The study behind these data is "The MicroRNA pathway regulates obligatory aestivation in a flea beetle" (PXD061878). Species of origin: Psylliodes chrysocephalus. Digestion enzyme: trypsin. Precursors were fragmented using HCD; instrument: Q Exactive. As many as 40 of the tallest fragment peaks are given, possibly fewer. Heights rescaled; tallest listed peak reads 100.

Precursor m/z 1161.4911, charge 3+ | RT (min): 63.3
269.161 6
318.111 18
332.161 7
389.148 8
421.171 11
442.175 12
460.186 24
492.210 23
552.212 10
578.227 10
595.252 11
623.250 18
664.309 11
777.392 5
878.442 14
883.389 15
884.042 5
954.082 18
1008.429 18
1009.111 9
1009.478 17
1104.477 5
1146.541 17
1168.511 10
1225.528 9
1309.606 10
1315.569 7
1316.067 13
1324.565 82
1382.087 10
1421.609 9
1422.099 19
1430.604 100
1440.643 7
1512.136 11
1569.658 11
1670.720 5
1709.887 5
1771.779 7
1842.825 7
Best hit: AAAMDYPDPTNSNYEATTEMYHMTLSEC(+57.02)LR
Probability: 99%
Molecular formula: C146H220N38O53S4; Calculated mass: 3481.4571 Da; Precursor mass error: -1.6 ppm; Explained intensity: 77%; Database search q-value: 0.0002; From protein: Proline dehydrogenase (PSYICH_LOCUS14308, A0A9P0D8L2); Taxon: Psylliodes chrysocephalus
Annotation: internal-AMD at 318.111; internal-AAMD at 389.148; b5-H2O at 442.175; b5 at 460.186; a6 at 595.252; b6 at 623.250; y5 at 664.309; y6 at 777.392; y7 at 878.442; y8 at 1009.478; y9 at 1146.541; y19++ at 1168.511; y20++ at 1225.528; y10 at 1309.606; y22-H2O++ at 1315.569; y22-NH3++ at 1316.067; y22++ at 1324.565; y23++ at 1382.087; y24-H2O++ at 1421.609; y24-NH3++ at 1422.099; y24++ at 1430.604; y11 at 1440.643; y25++ at 1512.136; y12 at 1569.658; y13 at 1670.720; y14 at 1771.779; y15 at 1842.825